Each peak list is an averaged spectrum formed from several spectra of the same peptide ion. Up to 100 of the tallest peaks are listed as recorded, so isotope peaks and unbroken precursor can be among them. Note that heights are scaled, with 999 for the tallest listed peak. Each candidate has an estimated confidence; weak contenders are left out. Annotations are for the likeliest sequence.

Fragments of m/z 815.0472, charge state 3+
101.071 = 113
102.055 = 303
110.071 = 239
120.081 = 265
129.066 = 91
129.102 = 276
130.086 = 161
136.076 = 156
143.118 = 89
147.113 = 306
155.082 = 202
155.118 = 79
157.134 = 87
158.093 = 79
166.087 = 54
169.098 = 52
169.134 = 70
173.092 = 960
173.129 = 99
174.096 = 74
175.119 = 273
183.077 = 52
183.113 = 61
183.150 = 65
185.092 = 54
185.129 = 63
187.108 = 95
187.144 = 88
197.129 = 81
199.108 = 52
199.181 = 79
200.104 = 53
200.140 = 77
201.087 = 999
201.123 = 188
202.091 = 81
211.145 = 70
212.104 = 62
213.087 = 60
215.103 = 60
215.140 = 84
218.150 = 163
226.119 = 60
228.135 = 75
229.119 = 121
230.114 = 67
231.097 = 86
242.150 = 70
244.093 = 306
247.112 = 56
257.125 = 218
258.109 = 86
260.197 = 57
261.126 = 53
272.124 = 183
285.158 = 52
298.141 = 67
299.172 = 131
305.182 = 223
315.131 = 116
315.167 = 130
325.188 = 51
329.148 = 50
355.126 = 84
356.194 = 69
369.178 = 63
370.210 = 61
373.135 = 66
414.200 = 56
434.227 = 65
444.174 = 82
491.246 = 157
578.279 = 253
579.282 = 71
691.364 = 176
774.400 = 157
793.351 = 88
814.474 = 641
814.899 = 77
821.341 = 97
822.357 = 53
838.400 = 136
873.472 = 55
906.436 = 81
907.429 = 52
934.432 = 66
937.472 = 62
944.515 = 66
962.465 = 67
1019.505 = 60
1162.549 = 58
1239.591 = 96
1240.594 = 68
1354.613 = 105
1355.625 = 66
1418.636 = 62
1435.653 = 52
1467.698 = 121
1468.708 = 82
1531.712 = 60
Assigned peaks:
201.09,b2
173.09,a2
244.09,internal-AGD
147.11,y1
102.06,imm(E)
129.10,y1-H2O
578.28,y6
305.18,y3
257.13,internal-ANA
201.12,y2-NH3
272.12,b3
691.36,y7
218.15,y2
130.09,y1-NH3
491.25,y5
774.40,y8-CH4SO
838.40,y8
299.17,internal-NAI
1467.70,y15-CH4SO
1354.61,y14-CH4SO
258.11,internal-EAG
444.17,b5
1468.71,y15-CH4SO iso1
202.09,b2 iso1
906.44,y18-H2O++
200.14,y2-H2O
174.10,a2 iso1
579.28,y6 iso1
356.19,internal-VANA
1355.63,y14-CH4SO iso1
373.14,internal-EAGD
944.52,y10-CH4SO
434.23,y4
937.47,y9
370.21,internal-ANAI
1531.71,y15
1162.55,b12
873.47,y9-CH4SO
183.08,b2-H2O
285.16,internal-VAN
1435.65,b15
329.15,b4
Match: AEAGDVANAILDGTDAVM(ox)LSGESAK plus a sodium ion in place of a proton (+21.982 Da), site not determined, 99%
Protein's organism: Escherichia coli

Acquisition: Origin (species): Escherichia coli. The method of fragmentation was HCD.